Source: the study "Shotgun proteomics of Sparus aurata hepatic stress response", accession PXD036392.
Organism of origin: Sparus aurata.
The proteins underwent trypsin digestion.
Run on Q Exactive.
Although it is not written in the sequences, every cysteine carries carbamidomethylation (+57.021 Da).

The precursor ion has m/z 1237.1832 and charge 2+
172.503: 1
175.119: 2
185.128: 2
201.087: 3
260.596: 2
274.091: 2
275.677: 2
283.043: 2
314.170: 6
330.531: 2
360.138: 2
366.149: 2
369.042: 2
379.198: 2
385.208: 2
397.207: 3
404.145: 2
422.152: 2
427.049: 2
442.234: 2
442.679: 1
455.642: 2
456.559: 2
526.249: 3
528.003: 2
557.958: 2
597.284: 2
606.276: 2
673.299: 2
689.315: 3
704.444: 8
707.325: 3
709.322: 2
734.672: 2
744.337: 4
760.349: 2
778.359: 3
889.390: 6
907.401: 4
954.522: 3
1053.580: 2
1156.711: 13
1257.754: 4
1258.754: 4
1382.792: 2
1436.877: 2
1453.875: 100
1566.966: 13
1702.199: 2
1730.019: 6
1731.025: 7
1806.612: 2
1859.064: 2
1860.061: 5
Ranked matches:
1. AELATEEYLPVTPILEGFVILR: confident
Modified residues: none; Molecular formula: C116H185N25O34; Cleavages seen: 11 of 21; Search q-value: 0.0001; Species: Sparus aurata; Order not shown by the fragments: A1-E2, T5-E6, P10-V11, P13-E16, G17-L21
Peak labels: y(1) at 175.119, y(6) at 704.444, y(10) at 1156.711, y(11) at 1257.754, y(13) at 1453.875, y(14) at 1566.966, y(15) at 1730.019, y(16) at 1859.064, b(2) at 201.087, b(3) at 314.170, b(4) at 385.208, b(7) at 744.337, b(8) at 907.401, b(6)-H2O at 597.284, b(8)-H2O at 889.390, int(LA) at 185.128, int(TEE) at 360.138, int(EEY-H2O) at 404.145, int(EEY) at 422.152, y(11) isotope at 1258.754, y(15) isotope at 1731.025, y(16) isotope at 1860.061